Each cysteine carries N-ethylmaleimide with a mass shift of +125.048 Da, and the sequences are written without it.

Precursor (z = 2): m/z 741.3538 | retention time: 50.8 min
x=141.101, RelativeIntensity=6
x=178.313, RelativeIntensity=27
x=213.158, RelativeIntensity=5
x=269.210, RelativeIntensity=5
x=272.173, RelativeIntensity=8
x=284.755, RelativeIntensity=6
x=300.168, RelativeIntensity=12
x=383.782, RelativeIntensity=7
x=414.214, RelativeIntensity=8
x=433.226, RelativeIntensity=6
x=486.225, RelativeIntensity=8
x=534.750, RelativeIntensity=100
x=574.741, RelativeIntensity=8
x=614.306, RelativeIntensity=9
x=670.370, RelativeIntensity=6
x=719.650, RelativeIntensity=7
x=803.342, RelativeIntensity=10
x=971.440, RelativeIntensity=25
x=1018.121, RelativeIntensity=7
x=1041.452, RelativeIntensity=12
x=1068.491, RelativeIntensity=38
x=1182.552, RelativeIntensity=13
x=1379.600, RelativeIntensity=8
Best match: LWNPPAPDSDVDR (prob. 90%)
Molecular formula: C65H96N18O22
Calculated mass: 1480.6947 Da
Error: -1.1 ppm
Explained intensity: 65%
Bond coverage: 4 of 12
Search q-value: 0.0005
Residues the ladder does not order: L1-W2, P5-A6, P7-R13
Annotated peaks:
x=141.101, RelativeIntensity=6, assignment=unknown
x=178.313, RelativeIntensity=27, assignment=unknown
x=213.158, RelativeIntensity=5, assignment=unknown
x=269.210, RelativeIntensity=5, assignment=unknown
x=272.173, RelativeIntensity=8, assignment=a2
x=284.755, RelativeIntensity=6, assignment=unknown
x=300.168, RelativeIntensity=12, assignment=b2
x=383.782, RelativeIntensity=7, assignment=unknown
x=414.214, RelativeIntensity=8, assignment=b3
x=433.226, RelativeIntensity=6, assignment=unknown
x=486.225, RelativeIntensity=8, assignment=y9²⁺
x=534.750, RelativeIntensity=100, assignment=y10²⁺
x=574.741, RelativeIntensity=8, assignment=unknown
x=614.306, RelativeIntensity=9, assignment=unknown
x=670.370, RelativeIntensity=6, assignment=unknown
x=719.650, RelativeIntensity=7, assignment=unknown
x=803.342, RelativeIntensity=10, assignment=y7
x=971.440, RelativeIntensity=25, assignment=y9
x=1018.121, RelativeIntensity=7, assignment=unknown
x=1041.452, RelativeIntensity=12, assignment=unknown
x=1068.491, RelativeIntensity=38, assignment=y10
x=1182.552, RelativeIntensity=13, assignment=y11
x=1379.600, RelativeIntensity=8, assignment=unknown

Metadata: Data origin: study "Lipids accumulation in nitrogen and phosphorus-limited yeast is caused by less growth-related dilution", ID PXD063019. Organisms in this study: Yarrowia lipolytica and Rhodotorula toruloides. Recorded for this sample: strain: IFO0880; material: cells; method: label-free data-dependent acquisition, Orbitrap Fusion Lumos. The sample was digested using trypsin. Tandem mass spectra were obtained by HCD.